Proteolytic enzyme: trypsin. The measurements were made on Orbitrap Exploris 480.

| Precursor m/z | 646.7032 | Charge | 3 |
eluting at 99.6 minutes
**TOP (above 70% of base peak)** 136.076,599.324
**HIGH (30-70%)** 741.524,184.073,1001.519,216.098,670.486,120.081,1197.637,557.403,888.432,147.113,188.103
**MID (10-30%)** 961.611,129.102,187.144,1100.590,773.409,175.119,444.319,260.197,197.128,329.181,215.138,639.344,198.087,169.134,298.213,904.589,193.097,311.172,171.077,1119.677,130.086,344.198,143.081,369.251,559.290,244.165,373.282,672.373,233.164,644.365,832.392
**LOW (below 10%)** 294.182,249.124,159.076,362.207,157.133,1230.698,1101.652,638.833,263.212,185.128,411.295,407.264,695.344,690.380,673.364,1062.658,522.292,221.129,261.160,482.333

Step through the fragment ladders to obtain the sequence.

The neutral mass of the precursor (m/z 646.7032, 3+) is 1937.088 Da.

With water plus a proton (19.018) as the starting point, the y ladder from the C-terminus reads:
y1 147.113: +128.095 = K
y2 260.197: +113.084 = L/I
y3 373.282: +113.085 = L/I
y4 444.319: +71.037 = A
y5 557.403: +113.084 = L/I
y6 670.486: +113.083 = L/I
y7 741.524: +71.038 = A
y8 904.589: +163.065 = Y
y9 961.611: +57.022 = G
y10 1062.658: +101.047 = T
y11 1119.677: +57.019 = G
Last y ion to whole peptide (MH+): 818.42 = an unassigned stretch

b-ion ladder, read starting at the N-terminus, from a single proton (1.007):
b2 216.098: +215.091 = maybe N + T, or Q + S; order not shown
b3 329.181: +113.083 = L/I
b 690.380: +361.199 = an unassigned stretch

Across the two ladders, b 690.380 to the complement of y 1119.677: 129.05 = E

What the steps support is [215.091]L[361.199]EGTGYALLALLK; they leave the rest open. Any L could be I.

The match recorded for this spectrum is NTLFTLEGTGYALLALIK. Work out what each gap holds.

215.091 = NT (calculated 215.091)
361.199 = FTL (calculated 361.200)
Peptide mass: 1937.087 Da (calculated).

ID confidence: 99%
Annotated peaks: 120.081: Imm-F, 129.102: y1-H2O, 130.086: y1-NH3, 136.076: Imm-Y, 147.113: y1, 157.133: int. AL-CO, 159.076: int. GT, 185.128: int. AL, 187.144: y3++, 188.103: a2, 197.128: int. TL-H2O, 198.087: b2-H2O, 215.138: int. TL, 216.098: b2, 221.129: int. FT-CO, 233.164: int. LF-CO, 249.124: int. FT, 260.197: y2, 261.160: int. LF, 298.213: int. ALL, 311.172: b3-H2O, 329.181: b3, 344.198: int. TLF-H2O, 362.207: int. TLF, 369.251: int. ALLA, 373.282: y3, 411.295: int. LLAL, 444.319: y4, 557.403: y5, 559.290: b5-H2O, 670.486: y6, 672.373: b6-H2O, 690.380: b6, 741.524: y7, 904.589: y8, 961.611: y9, 1062.658: y10, 1119.677: y11